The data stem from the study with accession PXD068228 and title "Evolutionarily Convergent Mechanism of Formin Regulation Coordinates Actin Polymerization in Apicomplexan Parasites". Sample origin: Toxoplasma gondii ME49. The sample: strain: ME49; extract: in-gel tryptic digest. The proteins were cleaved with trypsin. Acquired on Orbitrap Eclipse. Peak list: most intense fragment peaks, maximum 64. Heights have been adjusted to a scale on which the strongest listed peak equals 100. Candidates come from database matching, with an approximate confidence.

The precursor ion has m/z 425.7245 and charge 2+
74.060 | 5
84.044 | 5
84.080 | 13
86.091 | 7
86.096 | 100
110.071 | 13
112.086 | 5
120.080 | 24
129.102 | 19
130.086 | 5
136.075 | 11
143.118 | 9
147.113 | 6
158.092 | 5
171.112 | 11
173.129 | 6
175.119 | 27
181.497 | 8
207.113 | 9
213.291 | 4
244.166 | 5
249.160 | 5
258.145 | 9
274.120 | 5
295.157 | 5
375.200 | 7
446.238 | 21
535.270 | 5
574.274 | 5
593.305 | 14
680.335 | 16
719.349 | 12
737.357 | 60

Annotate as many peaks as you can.
y(1) +R at 175.119, y(3) +AE at 375.200, y(4) +A at 446.238, y(5) +F at 593.305, y(6) +S at 680.335, y(7) +G at 737.357, b(2) +IG at 171.112, b(3) +S at 258.145, y(1)-NH3 at 158.092, y(7)-H2O at 719.349, a(2) at 143.118, E-H2O immonium at 84.044, L/I immonium at 86.096, R-NH3 immonium at 112.086, F immonium at 120.080

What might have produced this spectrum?
1. IGSFAAER: 99%

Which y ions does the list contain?
y1, y3, y4, y5, y6 and y7.